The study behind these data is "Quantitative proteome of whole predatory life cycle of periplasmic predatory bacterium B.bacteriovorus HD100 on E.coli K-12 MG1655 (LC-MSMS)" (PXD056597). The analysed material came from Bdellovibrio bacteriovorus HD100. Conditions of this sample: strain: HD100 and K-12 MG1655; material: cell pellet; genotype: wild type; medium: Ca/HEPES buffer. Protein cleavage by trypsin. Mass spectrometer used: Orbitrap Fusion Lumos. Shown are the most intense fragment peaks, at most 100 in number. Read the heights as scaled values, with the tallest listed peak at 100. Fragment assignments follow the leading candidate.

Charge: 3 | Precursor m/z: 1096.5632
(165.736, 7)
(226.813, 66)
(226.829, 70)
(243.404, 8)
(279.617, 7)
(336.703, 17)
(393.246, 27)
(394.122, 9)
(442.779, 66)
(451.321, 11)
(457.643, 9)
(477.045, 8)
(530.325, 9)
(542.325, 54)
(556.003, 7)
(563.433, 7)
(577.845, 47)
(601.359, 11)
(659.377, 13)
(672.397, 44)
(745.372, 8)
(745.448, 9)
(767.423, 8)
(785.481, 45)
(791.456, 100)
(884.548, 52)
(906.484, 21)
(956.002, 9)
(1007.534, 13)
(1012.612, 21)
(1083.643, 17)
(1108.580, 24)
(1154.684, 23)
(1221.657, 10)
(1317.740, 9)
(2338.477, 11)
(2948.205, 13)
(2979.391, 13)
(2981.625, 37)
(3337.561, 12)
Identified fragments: 451.321 [y1]; 791.456 [y4]; 906.484 [y5]; 1007.534 [y6]; 1108.580 [y7]; 1221.657 [y8]; 530.325 [b3]; 601.359 [b4]; 672.397 [b5]; 785.481 [b6]; 884.548 [b7]; 1012.612 [b8]; 1083.643 [b9]; 1154.684 [b10]; 1317.740 [b11]; 394.122 [internal YDD]
Matches:
1. [TMTpro]-GPAAALVQAAYYDDVDAALTTDPNEK[TMTpro] (prob. 0.99)
Chemical formula: C133[13C]14H229N31[15N]4O49 | Calculated monoisotopic mass: 3286.6854 Da | Error: -5.4 ppm | Bonds covered: 15 of 25 | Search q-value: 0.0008 | Protein: PLD phosphodiesterase domain-containing protein (Bd3603, Q6MHE6) | Protein positions: 405-430 | Measured neutral mass: 3286.668 Da | Residues whose order the peaks leave open: G1-A3, Y12-A18, P23-E25